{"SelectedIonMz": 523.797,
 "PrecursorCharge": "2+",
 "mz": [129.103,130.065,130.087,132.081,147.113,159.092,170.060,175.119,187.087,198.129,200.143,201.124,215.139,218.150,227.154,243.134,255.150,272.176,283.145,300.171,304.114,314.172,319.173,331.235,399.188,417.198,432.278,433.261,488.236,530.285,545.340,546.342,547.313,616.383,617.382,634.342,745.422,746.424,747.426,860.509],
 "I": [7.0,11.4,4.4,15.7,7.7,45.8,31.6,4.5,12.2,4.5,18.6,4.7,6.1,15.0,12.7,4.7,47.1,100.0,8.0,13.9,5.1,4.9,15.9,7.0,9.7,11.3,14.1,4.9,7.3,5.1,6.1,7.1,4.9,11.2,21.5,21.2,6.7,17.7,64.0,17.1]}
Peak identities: {"147.113": "y1", "218.150": "y2", "331.235": "y3", "432.278": "y4", "547.313": "y5", "634.342": "y6", "747.426": "y7", "860.509": "y8", "300.171": "b2", "129.103": "y1-18", "130.087": "y1-17", "201.124": "y2-17", "530.285": "y5-17", "272.176": "a2", "215.139": "internal TL", "304.114": "internal SDT", "417.198": "internal ISDT", "159.092": "Imm-W"}
First choice: WIISDTLAK
Reliability: 99%
Theoretical neutral mass: 1045.5808 Da
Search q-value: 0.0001
Taxon: Bacillus subtilis
Measured neutral mass: 1045.579 Da

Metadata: Source organism: Bacillus subtilis subsp. subtilis str. 168. Recorded for this sample: strain: 168. The peptides come from proteins digested with trypsin. What were the spectra measured on? Q Exactive.